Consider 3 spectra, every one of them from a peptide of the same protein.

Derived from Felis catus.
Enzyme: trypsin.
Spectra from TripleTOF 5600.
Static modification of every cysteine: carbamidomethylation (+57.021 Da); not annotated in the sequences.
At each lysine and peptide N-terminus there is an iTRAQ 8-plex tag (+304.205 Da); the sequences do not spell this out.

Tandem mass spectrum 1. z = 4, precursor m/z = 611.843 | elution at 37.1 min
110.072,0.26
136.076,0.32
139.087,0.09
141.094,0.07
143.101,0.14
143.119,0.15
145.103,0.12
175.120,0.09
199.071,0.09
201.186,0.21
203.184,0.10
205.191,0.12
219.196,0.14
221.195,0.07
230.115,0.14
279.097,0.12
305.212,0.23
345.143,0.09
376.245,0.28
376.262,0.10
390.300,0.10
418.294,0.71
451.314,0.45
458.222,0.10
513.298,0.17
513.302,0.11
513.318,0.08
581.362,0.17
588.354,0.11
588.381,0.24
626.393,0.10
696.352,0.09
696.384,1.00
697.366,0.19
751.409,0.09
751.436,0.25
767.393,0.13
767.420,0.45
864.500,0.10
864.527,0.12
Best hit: IYDAVSGIDTQIIYHK
Reliability: 99%
Also possible: none
Peaks accounted for: y1 = 451.314, y2 = 588.381, y3 = 751.436, y4 = 864.527, b1 = 418.294, b2 = 581.362, b3 = 696.384, b4 = 767.420, a1 = 390.300, YD internal = 279.097, IDTQ internal = 458.222, imm. H = 110.072, imm. Y = 136.076, whole tag = 305.212

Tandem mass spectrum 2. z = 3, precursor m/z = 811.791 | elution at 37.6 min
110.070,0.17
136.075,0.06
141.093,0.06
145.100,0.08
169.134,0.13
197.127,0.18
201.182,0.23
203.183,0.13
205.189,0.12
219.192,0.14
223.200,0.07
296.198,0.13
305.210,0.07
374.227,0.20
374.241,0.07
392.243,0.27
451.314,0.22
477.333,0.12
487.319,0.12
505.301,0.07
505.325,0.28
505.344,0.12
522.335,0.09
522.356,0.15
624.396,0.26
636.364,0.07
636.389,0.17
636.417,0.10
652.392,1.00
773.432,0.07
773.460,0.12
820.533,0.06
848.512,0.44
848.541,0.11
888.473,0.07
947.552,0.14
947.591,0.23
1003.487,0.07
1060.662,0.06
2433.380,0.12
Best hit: SLFPVVLEQLDDHNAK
Reliability: 99%
Also possible: none
Peaks accounted for: y1 = 451.314, y2 = 522.356, y3 = 636.389, y4 = 773.460, y5 = 888.473, b1 = 392.243, b2 = 505.325, b3 = 652.392, b5 = 848.512, b6 = 947.591, b7 = 1060.662, b2-H2O = 487.319, a2 = 477.333, a3 = 624.396, PV-CO internal = 169.134, PV internal = 197.127, imm. H = 110.070, whole tag = 305.210

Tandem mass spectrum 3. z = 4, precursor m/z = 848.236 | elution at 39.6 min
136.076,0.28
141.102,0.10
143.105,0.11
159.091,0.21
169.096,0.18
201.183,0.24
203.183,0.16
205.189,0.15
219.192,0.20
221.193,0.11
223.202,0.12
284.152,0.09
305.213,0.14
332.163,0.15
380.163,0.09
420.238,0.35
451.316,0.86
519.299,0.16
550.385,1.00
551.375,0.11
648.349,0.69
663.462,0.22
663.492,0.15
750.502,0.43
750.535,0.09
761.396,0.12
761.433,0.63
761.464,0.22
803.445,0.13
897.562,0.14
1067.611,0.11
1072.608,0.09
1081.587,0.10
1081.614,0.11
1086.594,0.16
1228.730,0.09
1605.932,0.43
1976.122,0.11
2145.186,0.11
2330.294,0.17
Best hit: DVEIPLDSKPVSSWPAYFSIVK
Reliability: 99%
Also possible: none
Peaks accounted for: y1 = 451.316, y2 = 550.385, y3 = 663.462, y4 = 750.502, y5 = 897.562, y8 = 1228.730, b1 = 420.238, b2 = 519.299, b3 = 648.349, b4 = 761.433, b7 = 1086.594, b9 = 1605.932, b13 = 1976.122, b14²⁺ = 1081.614, b16 = 2330.294, b14-NH3 = 2145.186, b14-H2O²⁺ = 1072.608, PA-CO internal = 141.102, PA internal = 169.096, imm. Y = 136.076, imm. W = 159.091, whole tag = 305.213

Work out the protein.
Laminin subunit alpha 4 (LAMA4, A0ABI7VX17).